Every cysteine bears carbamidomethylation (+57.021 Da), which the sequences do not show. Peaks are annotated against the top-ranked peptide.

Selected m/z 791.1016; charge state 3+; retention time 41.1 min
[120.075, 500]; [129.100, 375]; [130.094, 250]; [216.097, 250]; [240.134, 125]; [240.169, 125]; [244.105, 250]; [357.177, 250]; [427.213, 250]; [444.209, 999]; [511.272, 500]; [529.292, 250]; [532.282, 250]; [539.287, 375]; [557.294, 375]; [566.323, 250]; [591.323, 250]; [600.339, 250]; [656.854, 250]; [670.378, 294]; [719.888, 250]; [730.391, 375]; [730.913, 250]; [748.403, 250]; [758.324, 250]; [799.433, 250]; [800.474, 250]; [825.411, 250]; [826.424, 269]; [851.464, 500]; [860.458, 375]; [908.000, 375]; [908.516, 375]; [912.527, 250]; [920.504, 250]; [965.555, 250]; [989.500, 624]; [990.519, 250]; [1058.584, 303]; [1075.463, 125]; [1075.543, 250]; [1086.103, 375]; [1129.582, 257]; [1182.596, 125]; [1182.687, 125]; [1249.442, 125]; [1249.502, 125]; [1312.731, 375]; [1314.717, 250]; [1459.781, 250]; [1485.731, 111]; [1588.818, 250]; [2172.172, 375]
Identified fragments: {"y4": 532.282, "y7": 860.458, "y8": 989.500, "y11": 1312.731, "y11^2": 656.854, "y12": 1459.781, "y12^2": 730.391, "y13": 1588.818, "y14^2": 851.464, "y15^2": 908.000, "y19^2": 1086.103, "b5": 444.209, "b6": 557.294, "b7": 670.378, "b3-18": 240.134, "b6-18": 539.287, "int(SGA)": 216.097, "int(IEN)": 357.177}
Match: LSGADIILEFPLIENLTDNKR (high)
Molecular formula: C106H175N27O34
Theoretical neutral mass: 2370.2795 Da
Matched intensity: 43%
Cleavages seen: 10 of 20
Observed mass: 2370.283 Da
Stretches of unproven order: L1-S2, G3-D5, P11-I13, N15-T17, D18-R21

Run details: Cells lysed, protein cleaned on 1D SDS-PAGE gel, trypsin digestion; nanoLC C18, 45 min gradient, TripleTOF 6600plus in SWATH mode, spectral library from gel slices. Digestion: trypsin. Recorded on TripleTOF 6600+.